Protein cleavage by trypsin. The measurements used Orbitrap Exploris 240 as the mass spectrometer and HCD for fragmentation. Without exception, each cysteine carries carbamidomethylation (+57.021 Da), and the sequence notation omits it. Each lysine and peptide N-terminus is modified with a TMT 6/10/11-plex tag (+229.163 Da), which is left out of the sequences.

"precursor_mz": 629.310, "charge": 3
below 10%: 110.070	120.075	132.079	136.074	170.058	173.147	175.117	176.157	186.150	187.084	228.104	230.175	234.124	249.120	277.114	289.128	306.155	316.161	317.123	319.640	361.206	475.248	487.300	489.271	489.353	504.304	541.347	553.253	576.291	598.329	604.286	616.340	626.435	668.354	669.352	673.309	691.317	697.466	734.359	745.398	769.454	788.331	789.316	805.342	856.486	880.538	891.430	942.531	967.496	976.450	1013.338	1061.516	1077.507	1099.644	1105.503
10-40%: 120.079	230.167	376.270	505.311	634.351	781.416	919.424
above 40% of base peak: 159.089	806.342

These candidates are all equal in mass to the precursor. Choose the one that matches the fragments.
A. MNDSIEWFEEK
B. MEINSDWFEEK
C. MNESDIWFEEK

Choose C, MNESDIWFEEK. Looking at matched b and y ions, we get 9 for A, 8 for B and 12 for C.

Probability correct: 0.99
Explained peaks: [(120.079, "F immonium"), (159.089, "W immonium"), (230.167, "cleaved tag"), (249.120, "int FE-CO"), (277.114, "int FE"), (361.206, "b1"), (376.270, "y1"), (475.248, "b2"), (487.300, "y2-H2O"), (505.311, "y2"), (576.291, "a3"), (604.286, "b3"), (616.340, "y3-H2O"), (634.351, "y3"), (673.309, "b4-H2O"), (691.317, "b4"), (781.416, "y4"), (788.331, "b5-H2O"), (789.316, "b5-NH3"), (806.342, "b5"), (891.430, "a6"), (919.424, "b6"), (967.496, "y5"), (1077.507, "a7"), (1105.503, "b7")]